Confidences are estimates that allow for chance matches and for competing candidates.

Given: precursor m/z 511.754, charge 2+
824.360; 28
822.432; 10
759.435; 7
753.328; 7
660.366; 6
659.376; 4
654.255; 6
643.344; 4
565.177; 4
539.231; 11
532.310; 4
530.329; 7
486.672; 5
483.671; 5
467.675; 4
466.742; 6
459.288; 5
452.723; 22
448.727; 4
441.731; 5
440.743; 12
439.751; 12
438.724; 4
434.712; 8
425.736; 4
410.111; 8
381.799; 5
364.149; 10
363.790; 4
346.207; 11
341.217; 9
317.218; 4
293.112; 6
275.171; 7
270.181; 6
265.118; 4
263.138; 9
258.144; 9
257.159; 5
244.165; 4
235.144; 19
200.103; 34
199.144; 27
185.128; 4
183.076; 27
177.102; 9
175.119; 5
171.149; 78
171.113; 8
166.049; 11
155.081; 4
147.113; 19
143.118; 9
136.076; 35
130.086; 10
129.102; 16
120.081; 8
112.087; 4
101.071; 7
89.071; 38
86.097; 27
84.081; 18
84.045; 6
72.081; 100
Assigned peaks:
- y1 +K, 147.113
- y3 +GI, 317.218
- y4 +C(+119.00), 539.231
- y5 +D, 654.255
- y6 +V, 753.328
- y7 +A, 824.360
- b2 +VV, 199.144
- b3 +A, 270.181
- y1-H2O, 129.102
- y1-NH3, 130.086
- a2, 171.149
- immonium V, 72.081
- immonium K-NH3, 84.081
- immonium L/I, 86.097
Suggested sequence: VVAVDC(+119.00)GIK (90%)
Molecular formula: C42H75N11O14S2
Cleavages seen: 6 of 8
Protein: Carbamoyl-phosphate synthase [ammonia], mitochondrial (Cps1, Q8C196)
Protein positions: 220-228

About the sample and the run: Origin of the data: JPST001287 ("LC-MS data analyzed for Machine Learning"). The biological material was derived from Mus musculus. Recorded for this sample: strain: C57BL/6; material: liver; health: healthy adult male; extract: tryptic and Lys-C peptides. Proteins were cut into peptides with trypsin. The peptides were measured on Q Exactive.